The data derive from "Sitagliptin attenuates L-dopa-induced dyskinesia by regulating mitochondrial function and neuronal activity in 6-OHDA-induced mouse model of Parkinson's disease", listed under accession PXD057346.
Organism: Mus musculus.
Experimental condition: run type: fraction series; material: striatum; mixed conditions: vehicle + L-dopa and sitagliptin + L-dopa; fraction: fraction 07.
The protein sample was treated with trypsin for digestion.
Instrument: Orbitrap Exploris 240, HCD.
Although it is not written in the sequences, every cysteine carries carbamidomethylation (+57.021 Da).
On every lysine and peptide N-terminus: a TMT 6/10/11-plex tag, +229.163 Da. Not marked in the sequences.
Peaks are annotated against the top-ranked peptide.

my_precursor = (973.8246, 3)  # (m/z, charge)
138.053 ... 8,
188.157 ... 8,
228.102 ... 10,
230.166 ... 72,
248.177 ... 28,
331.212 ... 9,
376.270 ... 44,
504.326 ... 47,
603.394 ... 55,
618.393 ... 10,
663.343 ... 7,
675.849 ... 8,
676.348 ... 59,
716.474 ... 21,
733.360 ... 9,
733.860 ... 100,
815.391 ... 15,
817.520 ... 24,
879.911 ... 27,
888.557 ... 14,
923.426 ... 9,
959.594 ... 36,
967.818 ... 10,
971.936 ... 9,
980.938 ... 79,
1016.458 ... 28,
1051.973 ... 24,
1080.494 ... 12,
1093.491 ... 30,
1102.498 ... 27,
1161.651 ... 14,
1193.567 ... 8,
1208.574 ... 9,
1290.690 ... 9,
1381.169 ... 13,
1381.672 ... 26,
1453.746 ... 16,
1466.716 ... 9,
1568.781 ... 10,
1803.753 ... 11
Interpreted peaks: y1 +K 376.27 | y2 +Q 504.33 | y3 +V 603.39 | y4 +I 716.47 | y5 +T 817.52 | y6 +A 888.56 | y7 +A 959.59 | y9 +SD 1161.65 | y10 +E 1290.69 | y11 +Y 1453.75 | y12 +D 1568.78 | b1 +T 331.21 | b5 663.34 | b9²⁺ 676.35 | b10 +D 1466.72 | b10²⁺ 733.86 | b11²⁺ +Y 815.39 | b12²⁺ +E 879.91 | b13²⁺ +S 923.43 | b14²⁺ +D 980.94 | b15²⁺ +A 1016.46 | b16²⁺ +A 1051.97 | b17²⁺ +T 1102.50 | b19²⁺ +IV 1208.57 | b14-H2O²⁺ 971.94 | b17-H2O²⁺ 1093.49 | prec-H2O³⁺ 967.82 | intact tag 230.17
Candidates, best first:
* TGSTSSKEDDYESDAATIVQK (confidence 0.99)
Modified residues: only the fixed ones | Formula: C115[13C]12H206N27[15N]3O47 | Theoretical neutral mass: 2918.4965 Da | Bond coverage: 14 of 20 | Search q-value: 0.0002 | Protein: E3 ubiquitin-protein ligase UBR4 (Ubr4, A2AN08) | Residues: 360-380 | Organism: Mus musculus | Observed mass: 2918.452 Da | Stretches of unproven order: G2-S5, S6-D9